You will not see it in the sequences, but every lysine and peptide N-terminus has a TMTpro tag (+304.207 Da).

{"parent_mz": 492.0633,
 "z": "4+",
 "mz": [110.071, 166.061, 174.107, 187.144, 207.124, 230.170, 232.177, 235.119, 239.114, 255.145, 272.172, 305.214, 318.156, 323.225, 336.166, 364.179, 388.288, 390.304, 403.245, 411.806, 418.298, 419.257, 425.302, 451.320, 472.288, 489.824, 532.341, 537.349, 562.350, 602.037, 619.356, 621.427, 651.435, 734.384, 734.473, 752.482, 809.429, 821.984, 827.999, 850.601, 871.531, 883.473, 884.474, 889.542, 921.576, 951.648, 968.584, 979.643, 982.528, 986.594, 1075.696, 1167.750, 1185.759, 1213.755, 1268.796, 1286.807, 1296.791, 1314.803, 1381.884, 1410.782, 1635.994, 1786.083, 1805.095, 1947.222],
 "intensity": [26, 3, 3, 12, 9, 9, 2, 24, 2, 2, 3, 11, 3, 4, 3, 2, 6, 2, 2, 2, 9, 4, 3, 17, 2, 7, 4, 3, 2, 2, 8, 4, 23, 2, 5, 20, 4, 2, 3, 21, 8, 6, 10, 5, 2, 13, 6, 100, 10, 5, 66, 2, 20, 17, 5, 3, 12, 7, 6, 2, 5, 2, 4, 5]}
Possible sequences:
1) LKEPHTISK (0.99)
Elemental formula: C71[13C]21H156N16[15N]6O23
Explained intensity: 63%
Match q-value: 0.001
Source protein: Lysophospholipase D GDPD1 (Gdpd1, Q9CRY7)
Species: Mus musculus
Stretches of unproven order: I7-S8
Annotation: 110.07 = imm(H), 207.12 = internal PH-CO, 235.12 = internal PH, 239.11 = internal HT, 305.21 = cleaved tag, 318.16 = internal PHT-H2O, 336.17 = internal PHT, 390.30 = a1, 418.30 = b1, 451.32 = y1, 562.35 = internal KE, 651.44 = y3, 734.47 = y4-H2O, 752.48 = y4, 850.60 = b2, 871.53 = y5-H2O, 889.54 = y5, 951.65 = a3, 968.58 = y6-H2O, 979.64 = b3, 986.59 = y6, 1185.76 = a5, 1213.76 = b5, 1286.81 = a6, 1296.79 = b6-H2O, 1314.80 = b6

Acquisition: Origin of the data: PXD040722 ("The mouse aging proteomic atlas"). Sampled organism(s): Mus musculus. Sample conditions: strain: C57BL/6J; genotype: wild type; mixed in run: ages 6, 15, 24 and 30 months. Digest: trypsin. Analysis was carried out on Orbitrap Fusion Lumos.